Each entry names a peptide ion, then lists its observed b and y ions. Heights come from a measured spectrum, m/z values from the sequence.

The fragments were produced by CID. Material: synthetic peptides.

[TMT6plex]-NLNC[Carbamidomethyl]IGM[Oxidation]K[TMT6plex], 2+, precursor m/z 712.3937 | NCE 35
344.213 59 b1
376.276 50 y1
457.297 56 b2
523.311 9 y2
571.340 62 b3
580.333 74 y3
693.417 35 y4
731.371 59 b4
844.455 100 b5
853.447 32 y5
901.476 35 b6
967.490 59 y6
1048.512 24 b7
1080.574 29 y7

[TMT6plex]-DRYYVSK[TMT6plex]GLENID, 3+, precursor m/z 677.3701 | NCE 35
251.153 2 b2(2+)
345.197 9 b1
414.216 5 b4(2+)
463.750 5 b5(2+)
685.895 5 b7(2+)
714.406 9 b8(2+)
770.948 14 b9(2+)
827.425 16 b4
835.469 18 b10(2+)
843.457 27 y12(2+)
892.491 100 b11(2+)
926.493 5 b5
1104.610 5 y8

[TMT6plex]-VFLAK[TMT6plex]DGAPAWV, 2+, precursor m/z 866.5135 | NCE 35
304.166 5 y2
329.239 7 b1
472.255 23 y4
476.307 9 b2
543.293 2 y5
566.860 100 b6(2+)
589.391 11 b3
595.371 15 b7(2+)
600.314 4 y6
630.889 63 b8(2+)
660.428 11 b4
679.416 14 b9(2+)
702.398 2 y11(2+)
715.341 97 y7
807.974 96 b11(2+)
1017.686 8 b5
1072.599 9 y8
1132.713 24 b6
1143.636 11 y9
1189.734 5 b7
1256.720 6 y10
1260.772 62 b8
1403.788 14 y11
1428.861 3 b10

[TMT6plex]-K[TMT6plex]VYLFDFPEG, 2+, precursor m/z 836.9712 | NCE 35
302.135 8 y3
449.203 5 y4
555.360 6 b5(2+)
564.230 2 y5
587.428 2 b1
612.873 100 b6(2+)
686.497 37 b2
734.934 9 b8(2+)
799.455 20 b9(2+)
849.560 2 b3
962.644 5 b4
1109.712 4 b5
1224.739 16 b6
1371.808 19 b7